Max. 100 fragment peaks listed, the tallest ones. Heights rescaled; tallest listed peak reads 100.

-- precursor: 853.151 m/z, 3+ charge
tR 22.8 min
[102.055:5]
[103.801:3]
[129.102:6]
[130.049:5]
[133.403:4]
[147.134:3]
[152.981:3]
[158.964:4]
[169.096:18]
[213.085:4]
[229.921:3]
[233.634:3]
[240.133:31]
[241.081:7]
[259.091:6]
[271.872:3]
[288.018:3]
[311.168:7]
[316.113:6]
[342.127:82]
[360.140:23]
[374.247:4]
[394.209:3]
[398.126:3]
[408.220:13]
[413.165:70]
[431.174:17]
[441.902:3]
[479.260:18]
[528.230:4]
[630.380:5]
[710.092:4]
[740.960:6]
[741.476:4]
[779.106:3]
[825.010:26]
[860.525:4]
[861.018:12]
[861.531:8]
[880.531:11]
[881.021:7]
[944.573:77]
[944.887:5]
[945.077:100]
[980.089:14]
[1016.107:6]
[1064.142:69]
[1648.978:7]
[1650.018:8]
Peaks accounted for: {"102.055": "a1", "129.102": "y1-H2O", "130.049": "b1", "169.096": "internal AP", "240.133": "internal APA", "241.081": "b2-H2O", "259.091": "b2", "311.168": "internal APAA", "342.127": "b3-H2O", "360.140": "b3", "374.247": "y3", "408.220": "internal PAAPA", "413.165": "b4-H2O", "431.174": "b4", "479.260": "internal PAAPAA", "528.230": "b5", "740.960": "y13++", "825.010": "y15++", "860.525": "y16++", "944.573": "y18++", "945.077": "y18++ M+1", "980.089": "y19++", "1064.142": "y21++"}
Best candidate: [Acetyl]-SETAPAAPAAPAPAEKTPVKKKARK
Probability: 0.90
Modified residues: acetylation on the N-terminus | Theoretical neutral mass: 2556.4388 Da | Matched intensity: 83% | Bonds covered: 11 of 24 | Protein's organism: Homo sapiens | Precursor neutral mass: 2556.431 Da | Residues the ladder does not order: P8-A9, P11-A12, P13-K22, A23-K25

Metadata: The biological source of the sample is Homo sapiens. Experimental condition: material: cell lysate; method: SILAC, Q Exactive; silac pair: MCF-10A vs MCF-7. Cleavage enzyme: trypsin. Spectra were acquired by HCD fragmentation.